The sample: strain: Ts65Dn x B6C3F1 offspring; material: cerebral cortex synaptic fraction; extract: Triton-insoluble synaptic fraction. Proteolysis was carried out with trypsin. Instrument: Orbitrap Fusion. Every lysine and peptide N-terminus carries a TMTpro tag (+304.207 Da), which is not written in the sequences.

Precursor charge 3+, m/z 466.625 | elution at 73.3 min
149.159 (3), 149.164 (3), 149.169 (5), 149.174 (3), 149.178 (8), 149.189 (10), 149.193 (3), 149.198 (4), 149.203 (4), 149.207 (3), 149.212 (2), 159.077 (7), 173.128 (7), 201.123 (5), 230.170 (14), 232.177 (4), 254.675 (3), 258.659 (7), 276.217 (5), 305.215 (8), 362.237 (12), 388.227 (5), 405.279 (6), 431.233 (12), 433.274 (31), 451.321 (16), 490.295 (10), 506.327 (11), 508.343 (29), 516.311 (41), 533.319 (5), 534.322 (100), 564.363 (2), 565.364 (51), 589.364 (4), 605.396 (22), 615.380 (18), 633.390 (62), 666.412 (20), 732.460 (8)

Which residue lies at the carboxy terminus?
Lysine, K.

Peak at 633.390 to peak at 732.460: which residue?
Between the peaks lies a gap of 99.070, matching valine (V), for which the residue mass is 99.068.

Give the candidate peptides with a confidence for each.
GATVVTGGK
Assignment confidence: secure, 99%

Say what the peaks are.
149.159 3 none
149.164 3 none
149.169 5 none
149.174 3 none
149.178 8 none
149.189 10 none
149.193 3 none
149.198 4 none
149.203 4 none
149.207 3 none
149.212 2 none
159.077 7 TG internal
173.128 7 TV-CO internal
201.123 5 TV internal
230.170 14 none
232.177 4 none
254.675 3 y2^2+
258.659 7 none
276.217 5 none
305.215 8 intact tag
362.237 12 b1
388.227 5 none
405.279 6 a2
431.233 12 none
433.274 31 b2
451.321 16 y1
490.295 10 none
506.327 11 a3
508.343 29 y2
516.311 41 b3-H2O
533.319 5 none
534.322 100 b3
564.363 2 none
565.364 51 y3
589.364 4 none
605.396 22 a4
615.380 18 b4-H2O
633.390 62 b4
666.412 20 y4
732.460 8 b5

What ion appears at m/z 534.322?
The signal at m/z 534.322 is annotated b3: the first 3 residues (GAT), charge 1+.